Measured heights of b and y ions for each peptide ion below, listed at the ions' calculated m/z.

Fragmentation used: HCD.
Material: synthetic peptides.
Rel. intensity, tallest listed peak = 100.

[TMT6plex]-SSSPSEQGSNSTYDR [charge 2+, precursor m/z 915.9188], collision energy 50
```text
175.119 / 100.0 <y1>
290.146 / 8.0 <y2>
317.202 / 51.0 <b1>
404.234 / 44.0 <b2>
453.209 / 6.0 <y3>
491.266 / 53.0 <b3>
554.257 / 4.0 <y4>
588.319 / 1.0 <b4>
641.289 / 6.0 <y5>
675.351 / 19.0 <b5>
755.332 / 2.0 <y6>
804.394 / 17.0 <b6>
899.385 / 3.0 <y8>
932.452 / 3.0 <b7>
1027.444 / 2.0 <y9>
```

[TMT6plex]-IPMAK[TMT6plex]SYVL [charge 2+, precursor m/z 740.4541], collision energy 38
```text
231.170 / 8.0 <y2>
343.254 / 100.0 <b1>
440.307 / 2.0 <b2>
500.325 / 5.0 <b5(2+)>
543.841 / 9.0 <b6(2+)>
569.331 / 4.0 <y8(2+)>
571.348 / 3.0 <b3>
625.373 / 23.0 <b7(2+)>
642.385 / 3.0 <b4>
674.907 / 12.0 <b8(2+)>
838.524 / 6.0 <y5>
909.561 / 10.0 <y6>
1040.601 / 4.0 <y7>
1137.654 / 83.0 <y8>
```

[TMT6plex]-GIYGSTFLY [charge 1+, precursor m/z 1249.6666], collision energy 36
```text
287.192 / 87.0 <b1>
295.165 / 2.0 <y2>
400.276 / 100.0 <b2>
563.339 / 56.0 <b3>
620.361 / 50.0 <b4>
707.393 / 56.0 <b5>
808.440 / 47.0 <b6>
955.509 / 19.0 <b7>
1068.593 / 5.0 <b8>
```

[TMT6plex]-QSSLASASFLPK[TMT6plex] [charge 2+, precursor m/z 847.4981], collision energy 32
```text
358.229 / 16.0 <b1>
376.276 / 11.0 <y1>
445.261 / 8.0 <b2>
473.328 / 100.0 <y2>
532.293 / 12.0 <b3>
586.413 / 13.0 <y3>
645.377 / 15.0 <b4>
716.414 / 19.0 <b5>
733.481 / 5.0 <y4>
803.446 / 13.0 <b6>
820.513 / 11.0 <y5>
874.483 / 11.0 <b7>
891.550 / 6.0 <y6>
961.515 / 15.0 <b8>
978.582 / 12.0 <y7>
1049.619 / 10.0 <y8>
1108.584 / 17.0 <b9>
1162.703 / 3.0 <y9>
1221.668 / 31.0 <b10>
1249.735 / 4.0 <y10>
1318.720 / 2.0 <b11>
1336.767 / 8.0 <y11>
```

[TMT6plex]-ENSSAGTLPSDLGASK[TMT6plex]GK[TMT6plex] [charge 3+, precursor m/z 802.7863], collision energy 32
```text
359.213 / 15.0 <b1>
376.276 / 4.0 <y1>
395.781 / 4.0 <y3(2+)>
433.297 / 14.0 <y2>
439.297 / 11.0 <y4(2+)>
473.256 / 7.0 <b2>
474.816 / 8.0 <y5(2+)>
503.326 / 18.0 <y6(2+)>
559.869 / 100.0 <y7(2+)>
560.288 / 6.0 <b3>
617.382 / 6.0 <y8(2+)>
647.320 / 9.0 <b4>
709.424 / 52.0 <y10(2+)>
718.357 / 9.0 <b5>
765.966 / 7.0 <y11(2+)>
775.378 / 6.0 <b6>
790.555 / 4.0 <y3>
816.490 / 3.0 <y12(2+)>
845.001 / 10.0 <y13(2+)>
876.426 / 15.0 <b7>
877.587 / 6.0 <y4>
880.520 / 5.0 <y14(2+)>
924.036 / 4.0 <y15(2+)>
948.624 / 2.0 <y5>
967.552 / 3.0 <y16(2+)>
987.531 / 4.0 <b16(2+)>
989.510 / 19.0 <b8>
1005.646 / 8.0 <y6>
1016.042 / 2.0 <b17(2+)>
1024.573 / 5.0 <y17(2+)>
1118.730 / 2.0 <y7>
1233.757 / 1.0 <y8>
1288.622 / 9.0 <b11>
1320.789 / 2.0 <y9>
1417.842 / 6.0 <y10>
```

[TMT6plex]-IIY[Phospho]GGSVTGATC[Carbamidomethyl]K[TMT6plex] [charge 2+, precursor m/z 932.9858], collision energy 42
```text
343.254 / 100.0 <b1>
376.276 / 44.0 <y1>
456.338 / 38.0 <b2>
536.306 / 22.0 <y2>
637.354 / 20.0 <y3>
699.368 / 11.0 <b3>
708.391 / 4.0 <y4>
756.389 / 6.0 <b4>
765.413 / 20.0 <y5>
813.411 / 5.0 <b5>
866.460 / 17.0 <y6>
900.443 / 4.0 <b6>
965.529 / 4.0 <y7>
1166.604 / 4.0 <y10>
1329.665 / 4.0 <b11>
1409.633 / 2.0 <y11>
```

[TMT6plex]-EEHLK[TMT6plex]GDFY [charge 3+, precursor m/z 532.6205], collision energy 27
```text
182.081 / 12.1 <y1>
313.161 / 39.4 <b3(2+)>
329.150 / 21.2 <y2>
359.213 / 9.1 <b1>
369.703 / 12.1 <b4(2+)>
486.274 / 6.1 <y6(2+)>
488.255 / 24.2 <b2>
548.332 / 51.5 <b5(2+)>
554.803 / 6.1 <y7(2+)>
576.843 / 9.1 <b6(2+)>
619.324 / 6.1 <y8(2+)>
625.314 / 39.4 <b3>
634.356 / 100.0 <b7(2+)>
707.890 / 24.2 <b8(2+)>
858.456 / 27.3 <y5>
971.540 / 15.1 <y6>
```